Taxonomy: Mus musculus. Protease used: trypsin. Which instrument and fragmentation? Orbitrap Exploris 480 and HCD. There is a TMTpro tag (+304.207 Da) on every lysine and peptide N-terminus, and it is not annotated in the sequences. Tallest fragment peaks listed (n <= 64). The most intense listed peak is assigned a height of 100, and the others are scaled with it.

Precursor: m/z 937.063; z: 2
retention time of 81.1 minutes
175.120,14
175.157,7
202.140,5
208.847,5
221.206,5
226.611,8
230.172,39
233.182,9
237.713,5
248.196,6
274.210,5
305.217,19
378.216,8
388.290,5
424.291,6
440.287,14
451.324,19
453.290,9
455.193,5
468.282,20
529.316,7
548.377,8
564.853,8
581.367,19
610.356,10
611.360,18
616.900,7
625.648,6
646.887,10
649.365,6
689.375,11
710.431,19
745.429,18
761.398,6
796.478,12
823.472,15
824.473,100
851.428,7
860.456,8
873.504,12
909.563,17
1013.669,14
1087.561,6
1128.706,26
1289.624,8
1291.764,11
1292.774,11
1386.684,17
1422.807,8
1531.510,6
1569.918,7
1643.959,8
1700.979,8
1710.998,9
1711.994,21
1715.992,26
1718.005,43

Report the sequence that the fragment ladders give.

Precursor: m/z 937.063; charge: 2+; neutral mass: 1872.111 Da.

y fragments, read from the C-terminus, starting with one water and one proton (19.018):
y1 451.324: +432.306 = K(+304.21)
y3 745.429: +294.105 = a gap that could be F + M(+15.99), or M + Y
y4 860.456: +115.027 = D
y5 1292.774: +432.318 = K(+304.21)
Between the last y ion and the whole peptide (MH+): 580.34 = a gap that could be L/I + Y, after taking off the terminal +304.21

In the b series, reading runs from the N-terminus and begins at a proton (1.007):
b1 468.282: +467.275 = Y with the terminal +304.21
b2 581.367: +113.085 = L/I
b3 1013.669: +432.302 = K(+304.21)
b4 1128.706: +115.037 = D
b5 1291.764: +163.058 = Y
b6 1422.807: +131.043 = M
Difference between MH+ less water and the last b ion: 432.30 = K(+304.21)

Sequence matched: YIKDYMK (theoretical mass 1872.100 Da). Caveat: nothing in these steps tells L from I.

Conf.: near certain
Peak identities: y1 451.324 | y3 745.429 | y4 860.456 | y5 1292.774 | y5^2+ 646.887 | b1 468.282 | b2 581.367 | b3 1013.669 | b4 1128.706 | b4^2+ 564.853 | b5 1291.764 | b6 1422.807 | a1 440.287 | whole tag 305.217